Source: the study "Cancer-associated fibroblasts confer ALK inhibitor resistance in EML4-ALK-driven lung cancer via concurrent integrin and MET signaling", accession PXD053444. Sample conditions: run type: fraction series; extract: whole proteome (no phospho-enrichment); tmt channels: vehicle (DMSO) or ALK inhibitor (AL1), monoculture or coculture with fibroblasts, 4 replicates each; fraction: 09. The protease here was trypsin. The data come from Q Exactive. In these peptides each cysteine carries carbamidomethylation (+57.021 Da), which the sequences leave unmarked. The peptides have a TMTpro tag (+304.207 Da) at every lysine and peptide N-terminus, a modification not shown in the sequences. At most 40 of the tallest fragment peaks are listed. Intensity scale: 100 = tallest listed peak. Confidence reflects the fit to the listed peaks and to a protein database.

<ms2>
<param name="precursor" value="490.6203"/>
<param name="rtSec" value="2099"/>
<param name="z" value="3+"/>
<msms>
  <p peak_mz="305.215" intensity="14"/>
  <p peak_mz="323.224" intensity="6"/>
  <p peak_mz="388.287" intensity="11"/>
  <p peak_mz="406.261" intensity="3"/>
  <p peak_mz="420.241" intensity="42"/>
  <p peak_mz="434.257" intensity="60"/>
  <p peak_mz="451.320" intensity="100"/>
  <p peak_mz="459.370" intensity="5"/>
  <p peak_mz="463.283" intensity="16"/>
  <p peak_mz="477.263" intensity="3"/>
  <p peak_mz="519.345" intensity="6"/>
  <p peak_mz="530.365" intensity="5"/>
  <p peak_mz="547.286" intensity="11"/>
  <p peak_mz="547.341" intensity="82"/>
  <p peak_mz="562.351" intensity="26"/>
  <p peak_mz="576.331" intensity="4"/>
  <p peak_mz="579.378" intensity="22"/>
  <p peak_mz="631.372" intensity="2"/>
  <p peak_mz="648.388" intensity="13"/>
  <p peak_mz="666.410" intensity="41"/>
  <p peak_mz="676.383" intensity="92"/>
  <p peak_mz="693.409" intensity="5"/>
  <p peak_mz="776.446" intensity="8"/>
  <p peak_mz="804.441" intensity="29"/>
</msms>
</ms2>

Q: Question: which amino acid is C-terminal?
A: Lysine (K)

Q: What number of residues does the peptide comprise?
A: The peptide is 7 residues long.

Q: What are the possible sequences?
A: {"ELEQSQK": "99%"}

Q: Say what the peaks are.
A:
cleaved tag: 305.22
a1: 406.26
b1: 434.26
y1: 451.32
a2: 519.35
b2: 547.34
y2-NH3: 562.35
y2: 579.38
a3: 648.39
y3: 666.41
b3: 676.38
a4: 776.45
b4: 804.44